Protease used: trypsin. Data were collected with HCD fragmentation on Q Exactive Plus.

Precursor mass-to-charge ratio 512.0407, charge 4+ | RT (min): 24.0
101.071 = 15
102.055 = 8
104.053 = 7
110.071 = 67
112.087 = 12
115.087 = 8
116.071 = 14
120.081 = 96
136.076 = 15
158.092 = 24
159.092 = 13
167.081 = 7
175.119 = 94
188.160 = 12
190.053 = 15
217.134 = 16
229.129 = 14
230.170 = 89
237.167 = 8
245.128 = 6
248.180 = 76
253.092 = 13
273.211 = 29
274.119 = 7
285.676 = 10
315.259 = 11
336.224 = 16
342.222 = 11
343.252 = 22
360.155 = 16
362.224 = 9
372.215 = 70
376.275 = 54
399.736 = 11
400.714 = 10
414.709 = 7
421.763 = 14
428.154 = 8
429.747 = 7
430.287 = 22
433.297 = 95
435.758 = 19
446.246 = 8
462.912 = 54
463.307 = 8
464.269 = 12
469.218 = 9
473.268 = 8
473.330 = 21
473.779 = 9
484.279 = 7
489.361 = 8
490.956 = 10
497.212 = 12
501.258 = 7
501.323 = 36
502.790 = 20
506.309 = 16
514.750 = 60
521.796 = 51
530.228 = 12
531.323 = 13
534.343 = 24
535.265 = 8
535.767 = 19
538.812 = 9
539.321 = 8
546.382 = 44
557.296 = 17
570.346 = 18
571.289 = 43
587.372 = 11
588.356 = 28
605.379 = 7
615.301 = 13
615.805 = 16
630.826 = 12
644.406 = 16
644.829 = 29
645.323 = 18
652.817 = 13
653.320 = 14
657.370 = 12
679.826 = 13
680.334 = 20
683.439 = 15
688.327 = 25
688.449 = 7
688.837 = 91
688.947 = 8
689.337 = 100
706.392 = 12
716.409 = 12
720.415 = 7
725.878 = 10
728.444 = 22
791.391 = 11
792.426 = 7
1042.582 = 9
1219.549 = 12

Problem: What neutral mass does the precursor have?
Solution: The neutral mass is 2044.134 Da, from (m/z − 1.00728) × 4.

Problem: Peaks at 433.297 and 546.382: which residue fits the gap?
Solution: The separation is 113.085, consistent with leucine or isoleucine (L/I) at residue mass 113.084.

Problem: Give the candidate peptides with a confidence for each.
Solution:
  [+229.1629]-ISASQTSVPFDHLGK[+229.1629], probability 0.99

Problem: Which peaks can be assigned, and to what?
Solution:
376.275: y1+ +K[+229.1629]
433.297: y2+ +G
546.382: y3+ +L
683.439: y4+ +H
342.222: y4++
399.736: y5++ +D
473.268: y6++ +F
1042.582: y7+ +P
521.796: y7++
343.252: b1+ +[+229.1629]-I
430.287: b2+ +S
501.323: b3+ +A
588.356: b4+ +S
716.409: b5+ +Q
464.269: y6-H2O++
570.346: b4-H2O+
315.259: a1+
473.330: a3+
360.155: int(PFD)
497.212: int(PFDH)
101.071: imm(Q)
110.071: imm(H)
120.081: imm(F)
230.170: tag ion

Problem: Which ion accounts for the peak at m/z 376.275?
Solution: m/z 376.275 is y1+: the last residue (K), charge 1+.

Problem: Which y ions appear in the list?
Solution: y1, y2, y3, y4, y5, y6 and y7.

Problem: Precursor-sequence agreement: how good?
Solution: The error is -1.1 ppm relative to the theoretical m/z of 512.0412.